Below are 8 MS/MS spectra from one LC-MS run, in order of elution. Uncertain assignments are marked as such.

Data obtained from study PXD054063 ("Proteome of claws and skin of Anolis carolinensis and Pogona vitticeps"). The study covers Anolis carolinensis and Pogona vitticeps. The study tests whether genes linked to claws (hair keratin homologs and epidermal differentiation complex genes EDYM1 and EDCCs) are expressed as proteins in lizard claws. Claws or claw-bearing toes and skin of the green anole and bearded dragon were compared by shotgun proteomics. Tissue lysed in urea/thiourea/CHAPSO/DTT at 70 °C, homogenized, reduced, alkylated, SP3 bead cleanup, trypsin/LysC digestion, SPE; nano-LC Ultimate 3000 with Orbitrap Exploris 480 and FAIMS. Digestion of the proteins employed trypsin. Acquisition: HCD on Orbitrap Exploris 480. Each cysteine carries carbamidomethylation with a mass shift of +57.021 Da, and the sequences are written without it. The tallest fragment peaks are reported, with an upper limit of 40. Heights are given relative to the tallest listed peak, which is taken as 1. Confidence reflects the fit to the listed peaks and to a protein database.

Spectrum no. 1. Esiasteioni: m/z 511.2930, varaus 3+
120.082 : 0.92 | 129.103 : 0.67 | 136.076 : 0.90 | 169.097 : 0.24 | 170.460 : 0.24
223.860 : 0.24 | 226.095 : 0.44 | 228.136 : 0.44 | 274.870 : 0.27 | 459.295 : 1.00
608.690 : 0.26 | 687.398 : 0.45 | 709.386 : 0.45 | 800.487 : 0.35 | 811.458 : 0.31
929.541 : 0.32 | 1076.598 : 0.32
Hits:
1) LGGVQFEIDLPSKK with an M+1 precursor [99%]
Formula: C70H115N17O21
Explained intensity: 63%
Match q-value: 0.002
Residues whose order the peaks leave open: V4-Q5, D9-L10, P11-K14
Labelled peaks:
120.082 : 0.92 <F immonium> | 129.103 : 0.67 <y1-H2O> | 136.076 : 0.90 <n/a> | 169.097 : 0.24 <n/a> | 170.460 : 0.24 <n/a>
223.860 : 0.24 <n/a> | 226.095 : 0.44 <n/a> | 228.136 : 0.44 <b3> | 274.870 : 0.27 <n/a> | 459.295 : 1.00 <y4>
608.690 : 0.26 <n/a> | 687.398 : 0.45 <y6> | 709.386 : 0.45 <y13²⁺> | 800.487 : 0.35 <y7> | 811.458 : 0.31 <n/a>
929.541 : 0.32 <y8> | 1076.598 : 0.32 <y9>

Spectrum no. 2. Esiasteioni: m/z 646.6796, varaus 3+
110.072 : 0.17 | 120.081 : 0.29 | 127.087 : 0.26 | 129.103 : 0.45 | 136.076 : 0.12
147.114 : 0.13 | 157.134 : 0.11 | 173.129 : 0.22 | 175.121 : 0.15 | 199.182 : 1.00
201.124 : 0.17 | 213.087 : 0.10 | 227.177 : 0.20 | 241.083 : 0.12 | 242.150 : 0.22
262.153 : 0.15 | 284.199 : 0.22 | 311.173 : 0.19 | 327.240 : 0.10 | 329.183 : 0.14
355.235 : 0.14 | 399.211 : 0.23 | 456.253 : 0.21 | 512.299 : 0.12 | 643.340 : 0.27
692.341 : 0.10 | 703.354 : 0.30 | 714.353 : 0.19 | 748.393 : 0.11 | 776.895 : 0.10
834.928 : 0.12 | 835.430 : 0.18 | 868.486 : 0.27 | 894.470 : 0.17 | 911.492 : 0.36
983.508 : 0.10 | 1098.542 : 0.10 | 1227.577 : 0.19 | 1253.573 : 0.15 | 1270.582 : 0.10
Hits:
1) LIGALSIEDDPK[Carbamyl]MLHSR [85%]
Formula: C83H140N24O27S
Error: +6.7 ppm
Explained intensity: 58%
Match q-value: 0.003
Residues whose order the peaks leave open: L5-S6, E8-D10, P11-K12
Labelled peaks:
110.072 : 0.17 <H immonium> | 120.081 : 0.29 <n/a> | 127.087 : 0.26 <n/a> | 129.103 : 0.45 <n/a> | 136.076 : 0.12 <n/a>
147.114 : 0.13 <n/a> | 157.134 : 0.11 <n/a> | 173.129 : 0.22 <int. LS-CO> | 175.121 : 0.15 <y1> | 199.182 : 1.00 <a2>
201.124 : 0.17 <int. LS> | 213.087 : 0.10 <int. DP> | 227.177 : 0.20 <b2> | 241.083 : 0.12 <n/a> | 242.150 : 0.22 <int. IGA>
262.153 : 0.15 <y2> | 284.199 : 0.22 <b3> | 311.173 : 0.19 <n/a> | 327.240 : 0.10 <a4> | 329.183 : 0.14 <int. GALS>
355.235 : 0.14 <b4> | 399.211 : 0.23 <y3> | 456.253 : 0.21 <y7²⁺> | 512.299 : 0.12 <y4> | 643.340 : 0.27 <y5>
692.341 : 0.10 <y11²⁺> | 703.354 : 0.30 <n/a> | 714.353 : 0.19 <n/a> | 748.393 : 0.11 <n/a> | 776.895 : 0.10 <n/a>
834.928 : 0.12 <n/a> | 835.430 : 0.18 <n/a> | 868.486 : 0.27 <n/a> | 894.470 : 0.17 <y7-NH3> | 911.492 : 0.36 <y7>
983.508 : 0.10 <n/a> | 1098.542 : 0.10 <n/a> | 1227.577 : 0.19 <n/a> | 1253.573 : 0.15 <y10-NH3> | 1270.582 : 0.10 <y10>

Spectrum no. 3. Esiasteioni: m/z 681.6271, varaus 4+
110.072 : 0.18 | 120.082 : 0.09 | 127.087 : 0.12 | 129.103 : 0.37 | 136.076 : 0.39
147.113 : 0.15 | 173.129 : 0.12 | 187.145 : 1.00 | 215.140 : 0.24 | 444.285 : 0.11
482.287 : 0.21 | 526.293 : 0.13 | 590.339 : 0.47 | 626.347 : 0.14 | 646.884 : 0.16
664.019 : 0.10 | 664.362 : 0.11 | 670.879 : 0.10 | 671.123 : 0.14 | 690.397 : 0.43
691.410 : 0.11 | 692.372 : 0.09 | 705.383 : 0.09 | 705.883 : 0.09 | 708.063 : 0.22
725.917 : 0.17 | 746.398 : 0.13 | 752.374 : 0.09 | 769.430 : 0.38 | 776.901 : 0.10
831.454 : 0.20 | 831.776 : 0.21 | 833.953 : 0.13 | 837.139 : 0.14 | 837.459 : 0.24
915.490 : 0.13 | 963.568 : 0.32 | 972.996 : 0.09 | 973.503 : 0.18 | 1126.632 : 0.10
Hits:
1) TLTK[Carbamyl]DQRVEIIQEYPHIELQVK [30%]
Labelled peaks:
110.072 : 0.18 <H immonium> | 120.082 : 0.09 <n/a> | 127.087 : 0.12 <n/a> | 129.103 : 0.37 <y1-H2O> | 136.076 : 0.39 <Y immonium>
147.113 : 0.15 <y1> | 173.129 : 0.12 <n/a> | 187.145 : 1.00 <a2> | 215.140 : 0.24 <b2> | 444.285 : 0.11 <n/a>
482.287 : 0.21 <y8²⁺> | 526.293 : 0.13 <n/a> | 590.339 : 0.47 <n/a> | 626.347 : 0.14 <n/a> | 646.884 : 0.16 <n/a>
664.019 : 0.10 <n/a> | 664.362 : 0.11 <n/a> | 670.879 : 0.10 <b11²⁺> | 671.123 : 0.14 <n/a> | 690.397 : 0.43 <n/a>
691.410 : 0.11 <n/a> | 692.372 : 0.09 <y11²⁺> | 705.383 : 0.09 <n/a> | 705.883 : 0.09 <n/a> | 708.063 : 0.22 <y17³⁺>
725.917 : 0.17 <n/a> | 746.398 : 0.13 <b18³⁺> | 752.374 : 0.09 <n/a> | 769.430 : 0.38 <n/a> | 776.901 : 0.10 <n/a>
831.454 : 0.20 <n/a> | 831.776 : 0.21 <n/a> | 833.953 : 0.13 <n/a> | 837.139 : 0.14 <n/a> | 837.459 : 0.24 <n/a>
915.490 : 0.13 <n/a> | 963.568 : 0.32 <y8> | 972.996 : 0.09 <n/a> | 973.503 : 0.18 <n/a> | 1126.632 : 0.10 <y9>

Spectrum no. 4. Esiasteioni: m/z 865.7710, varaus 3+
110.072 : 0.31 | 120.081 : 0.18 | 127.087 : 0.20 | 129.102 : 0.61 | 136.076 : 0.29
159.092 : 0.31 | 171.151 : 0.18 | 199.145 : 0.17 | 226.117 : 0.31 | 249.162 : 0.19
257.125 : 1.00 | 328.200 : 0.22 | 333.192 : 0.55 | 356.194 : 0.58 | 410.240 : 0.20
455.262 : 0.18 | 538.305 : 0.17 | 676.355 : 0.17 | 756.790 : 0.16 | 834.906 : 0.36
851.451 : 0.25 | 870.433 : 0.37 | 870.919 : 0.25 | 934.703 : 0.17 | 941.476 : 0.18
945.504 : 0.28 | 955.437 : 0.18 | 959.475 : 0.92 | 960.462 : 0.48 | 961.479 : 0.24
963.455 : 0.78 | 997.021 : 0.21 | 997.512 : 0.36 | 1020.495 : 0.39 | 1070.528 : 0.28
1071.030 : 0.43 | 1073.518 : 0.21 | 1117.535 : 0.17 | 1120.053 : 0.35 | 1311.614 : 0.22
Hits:
1) AGQVVTIWGSGAGVTHNPPSDMVWK with an M+1 precursor [90%]
Formula: C116H176N32O34S
Explained intensity: 57%
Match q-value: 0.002
Residues whose order the peaks leave open: A1-Q3, T6-I7, W8-V14, T15-H16, P18-V23, W24-K25
Labelled peaks:
110.072 : 0.31 <H immonium> | 120.081 : 0.18 <n/a> | 127.087 : 0.20 <n/a> | 129.102 : 0.61 <y1-H2O> | 136.076 : 0.29 <n/a>
159.092 : 0.31 <W immonium> | 171.151 : 0.18 <int. VV-CO> | 199.145 : 0.17 <int. VV> | 226.117 : 0.31 <n/a> | 249.162 : 0.19 <n/a>
257.125 : 1.00 <b3> | 328.200 : 0.22 <a4> | 333.192 : 0.55 <y2> | 356.194 : 0.58 <b4> | 410.240 : 0.20 <n/a>
455.262 : 0.18 <b5> | 538.305 : 0.17 <b6-H2O> | 676.355 : 0.17 <n/a> | 756.790 : 0.16 <n/a> | 834.906 : 0.36 <n/a>
851.451 : 0.25 <n/a> | 870.433 : 0.37 <n/a> | 870.919 : 0.25 <n/a> | 934.703 : 0.17 <n/a> | 941.476 : 0.18 <n/a>
945.504 : 0.28 <n/a> | 955.437 : 0.18 <n/a> | 959.475 : 0.92 <y8> | 960.462 : 0.48 <n/a> | 961.479 : 0.24 <n/a>
963.455 : 0.78 <y18²⁺> | 997.021 : 0.21 <n/a> | 997.512 : 0.36 <n/a> | 1020.495 : 0.39 <n/a> | 1070.528 : 0.28 <y20²⁺>
1071.030 : 0.43 <y20²⁺ 13C> | 1073.518 : 0.21 <y9> | 1117.535 : 0.17 <n/a> | 1120.053 : 0.35 <y21²⁺> | 1311.614 : 0.22 <y11>

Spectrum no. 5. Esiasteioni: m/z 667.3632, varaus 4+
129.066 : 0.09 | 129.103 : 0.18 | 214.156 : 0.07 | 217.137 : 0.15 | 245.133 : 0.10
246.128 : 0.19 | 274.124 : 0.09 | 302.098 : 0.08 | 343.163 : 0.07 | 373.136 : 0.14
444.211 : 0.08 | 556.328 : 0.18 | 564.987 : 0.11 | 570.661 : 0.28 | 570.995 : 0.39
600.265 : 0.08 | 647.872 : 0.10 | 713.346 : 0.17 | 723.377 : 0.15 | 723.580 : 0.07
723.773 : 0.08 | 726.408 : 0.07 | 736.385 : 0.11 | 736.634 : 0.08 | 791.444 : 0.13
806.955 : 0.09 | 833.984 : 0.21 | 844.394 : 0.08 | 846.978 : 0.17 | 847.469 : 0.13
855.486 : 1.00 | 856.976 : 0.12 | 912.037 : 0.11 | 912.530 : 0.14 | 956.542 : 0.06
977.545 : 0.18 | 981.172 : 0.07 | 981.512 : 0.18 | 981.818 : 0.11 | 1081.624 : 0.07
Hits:
1) AGEDVQIMIPFK[Carbamyl]GRPPPTVTWRK [40%]
Labelled peaks:
129.066 : 0.09 <b2> | 129.103 : 0.18 <y1-H2O> | 214.156 : 0.07 <n/a> | 217.137 : 0.15 <int. IM-CO> | 245.133 : 0.10 <int. IM>
246.128 : 0.19 <n/a> | 274.124 : 0.09 <n/a> | 302.098 : 0.08 <int. GED> | 343.163 : 0.07 <int. DVQ> | 373.136 : 0.14 <b4>
444.211 : 0.08 <n/a> | 556.328 : 0.18 <n/a> | 564.987 : 0.11 <n/a> | 570.661 : 0.28 <y14³⁺> | 570.995 : 0.39 <y14³⁺ 13C>
600.265 : 0.08 <b6> | 647.872 : 0.10 <y11²⁺> | 713.346 : 0.17 <b7> | 723.377 : 0.15 <n/a> | 723.580 : 0.07 <n/a>
723.773 : 0.08 <n/a> | 726.408 : 0.07 <int. PFK[Carbamyl]GRP> | 736.385 : 0.11 <n/a> | 736.634 : 0.08 <n/a> | 791.444 : 0.13 <n/a>
806.955 : 0.09 <y13²⁺> | 833.984 : 0.21 <n/a> | 844.394 : 0.08 <b8> | 846.978 : 0.17 <y14-NH3²⁺> | 847.469 : 0.13 <n/a>
855.486 : 1.00 <y14²⁺> | 856.976 : 0.12 <n/a> | 912.037 : 0.11 <y15²⁺> | 912.530 : 0.14 <n/a> | 956.542 : 0.06 <n/a>
977.545 : 0.18 <y16²⁺> | 981.172 : 0.07 <n/a> | 981.512 : 0.18 <n/a> | 981.818 : 0.11 <n/a> | 1081.624 : 0.07 <y9>

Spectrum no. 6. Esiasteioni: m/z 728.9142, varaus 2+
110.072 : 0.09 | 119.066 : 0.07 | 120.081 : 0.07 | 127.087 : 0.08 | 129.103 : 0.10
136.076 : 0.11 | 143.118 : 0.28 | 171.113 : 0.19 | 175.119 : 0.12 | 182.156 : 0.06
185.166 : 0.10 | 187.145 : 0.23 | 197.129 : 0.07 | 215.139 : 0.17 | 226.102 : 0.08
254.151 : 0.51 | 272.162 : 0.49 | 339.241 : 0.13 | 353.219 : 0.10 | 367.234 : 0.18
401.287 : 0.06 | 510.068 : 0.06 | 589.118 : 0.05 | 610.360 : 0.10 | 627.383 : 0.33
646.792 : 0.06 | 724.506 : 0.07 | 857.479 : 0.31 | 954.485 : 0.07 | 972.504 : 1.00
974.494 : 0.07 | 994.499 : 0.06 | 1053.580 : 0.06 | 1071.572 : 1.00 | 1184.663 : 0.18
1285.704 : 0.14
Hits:
1) GLTIVDETPELLR with an M+1 precursor [99%]
Formula: C64H110N16O22
Explained intensity: 79%
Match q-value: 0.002
Residues whose order the peaks leave open: G1-L2, E7-T8, P9-E10
Labelled peaks:
110.072 : 0.09 <n/a> | 119.066 : 0.07 <n/a> | 120.081 : 0.07 <n/a> | 127.087 : 0.08 <n/a> | 129.103 : 0.10 <n/a>
136.076 : 0.11 <n/a> | 143.118 : 0.28 <a2> | 171.113 : 0.19 <b2> | 175.119 : 0.12 <y1> | 182.156 : 0.06 <n/a>
185.166 : 0.10 <n/a> | 187.145 : 0.23 <int. LT-CO> | 197.129 : 0.07 <int. LT-H2O> | 215.139 : 0.17 <int. LT> | 226.102 : 0.08 <n/a>
254.151 : 0.51 <b3-H2O> | 272.162 : 0.49 <b3> | 339.241 : 0.13 <n/a> | 353.219 : 0.10 <n/a> | 367.234 : 0.18 <b4-H2O>
401.287 : 0.06 <y3> | 510.068 : 0.06 <n/a> | 589.118 : 0.05 <n/a> | 610.360 : 0.10 <y5-NH3> | 627.383 : 0.33 <y5>
646.792 : 0.06 <n/a> | 724.506 : 0.07 <n/a> | 857.479 : 0.31 <y7> | 954.485 : 0.07 <y8-H2O> | 972.504 : 1.00 <y8>
974.494 : 0.07 <n/a> | 994.499 : 0.06 <n/a> | 1053.580 : 0.06 <n/a> | 1071.572 : 1.00 <y9> | 1184.663 : 0.18 <y10>
1285.704 : 0.14 <y11>

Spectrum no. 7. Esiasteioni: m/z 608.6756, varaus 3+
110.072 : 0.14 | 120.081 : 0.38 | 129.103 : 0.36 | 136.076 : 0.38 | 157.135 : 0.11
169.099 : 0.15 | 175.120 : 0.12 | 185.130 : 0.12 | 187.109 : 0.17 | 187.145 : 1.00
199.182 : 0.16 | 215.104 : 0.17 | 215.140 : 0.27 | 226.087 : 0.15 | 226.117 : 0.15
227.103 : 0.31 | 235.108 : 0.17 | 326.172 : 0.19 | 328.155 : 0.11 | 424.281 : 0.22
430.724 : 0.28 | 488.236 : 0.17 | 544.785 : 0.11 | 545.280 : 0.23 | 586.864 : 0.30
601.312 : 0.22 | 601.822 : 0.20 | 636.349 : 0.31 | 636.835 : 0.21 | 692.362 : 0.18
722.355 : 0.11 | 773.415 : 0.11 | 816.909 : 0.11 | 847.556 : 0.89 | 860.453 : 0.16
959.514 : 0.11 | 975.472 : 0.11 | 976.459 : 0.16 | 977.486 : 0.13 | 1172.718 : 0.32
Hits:
1) TLDGYTPEVPLVHLIR with an M+1 precursor [50%]
Labelled peaks:
110.072 : 0.14 <H immonium> | 120.081 : 0.38 <n/a> | 129.103 : 0.36 <n/a> | 136.076 : 0.38 <Y immonium> | 157.135 : 0.11 <n/a>
169.099 : 0.15 <n/a> | 175.120 : 0.12 <y1> | 185.130 : 0.12 <n/a> | 187.109 : 0.17 <n/a> | 187.145 : 1.00 <a2>
199.182 : 0.16 <n/a> | 215.104 : 0.17 <n/a> | 215.140 : 0.27 <b2> | 226.087 : 0.15 <n/a> | 226.117 : 0.15 <n/a>
227.103 : 0.31 <int. PE> | 235.108 : 0.17 <n/a> | 326.172 : 0.19 <int. PEV> | 328.155 : 0.11 <n/a> | 424.281 : 0.22 <y7²⁺>
430.724 : 0.28 <n/a> | 488.236 : 0.17 <n/a> | 544.785 : 0.11 <n/a> | 545.280 : 0.23 <n/a> | 586.864 : 0.30 <y10²⁺>
601.312 : 0.22 <n/a> | 601.822 : 0.20 <n/a> | 636.349 : 0.31 <n/a> | 636.835 : 0.21 <n/a> | 692.362 : 0.18 <n/a>
722.355 : 0.11 <n/a> | 773.415 : 0.11 <n/a> | 816.909 : 0.11 <n/a> | 847.556 : 0.89 <y7> | 860.453 : 0.16 <n/a>
959.514 : 0.11 <n/a> | 975.472 : 0.11 <n/a> | 976.459 : 0.16 <b9> | 977.486 : 0.13 <n/a> | 1172.718 : 0.32 <y10>

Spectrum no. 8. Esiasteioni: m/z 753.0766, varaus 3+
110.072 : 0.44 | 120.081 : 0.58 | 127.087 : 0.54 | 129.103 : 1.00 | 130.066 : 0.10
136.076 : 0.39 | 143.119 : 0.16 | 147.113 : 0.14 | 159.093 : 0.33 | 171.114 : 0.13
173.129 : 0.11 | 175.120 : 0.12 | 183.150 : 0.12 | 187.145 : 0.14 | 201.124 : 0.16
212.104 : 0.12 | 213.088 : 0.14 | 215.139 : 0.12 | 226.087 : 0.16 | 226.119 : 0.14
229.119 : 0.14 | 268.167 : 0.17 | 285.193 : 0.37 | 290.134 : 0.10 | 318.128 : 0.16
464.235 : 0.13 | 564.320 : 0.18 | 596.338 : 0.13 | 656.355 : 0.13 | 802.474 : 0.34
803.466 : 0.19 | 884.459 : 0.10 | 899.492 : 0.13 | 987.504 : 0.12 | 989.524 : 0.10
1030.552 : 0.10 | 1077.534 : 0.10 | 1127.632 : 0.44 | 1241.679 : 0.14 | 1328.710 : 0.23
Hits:
1) IK[Carbamyl]MWVEVSNPDLPIKWMK [40%]
Labelled peaks:
110.072 : 0.44 <n/a> | 120.081 : 0.58 <n/a> | 127.087 : 0.54 <n/a> | 129.103 : 1.00 <y1-H2O> | 130.066 : 0.10 <n/a>
136.076 : 0.39 <n/a> | 143.119 : 0.16 <n/a> | 147.113 : 0.14 <y1> | 159.093 : 0.33 <W immonium> | 171.114 : 0.13 <n/a>
173.129 : 0.11 <n/a> | 175.120 : 0.12 <n/a> | 183.150 : 0.12 <n/a> | 187.145 : 0.14 <n/a> | 201.124 : 0.16 <n/a>
212.104 : 0.12 <n/a> | 213.088 : 0.14 <n/a> | 215.139 : 0.12 <n/a> | 226.087 : 0.16 <n/a> | 226.119 : 0.14 <n/a>
229.119 : 0.14 <n/a> | 268.167 : 0.17 <b2-NH3> | 285.193 : 0.37 <b2> | 290.134 : 0.10 <n/a> | 318.128 : 0.16 <n/a>
464.235 : 0.13 <y3> | 564.320 : 0.18 <y9²⁺> | 596.338 : 0.13 <n/a> | 656.355 : 0.13 <n/a> | 802.474 : 0.34 <y6>
803.466 : 0.19 <n/a> | 884.459 : 0.10 <n/a> | 899.492 : 0.13 <n/a> | 987.504 : 0.12 <n/a> | 989.524 : 0.10 <n/a>
1030.552 : 0.10 <n/a> | 1077.534 : 0.10 <n/a> | 1127.632 : 0.44 <y9> | 1241.679 : 0.14 <y10> | 1328.710 : 0.23 <y11>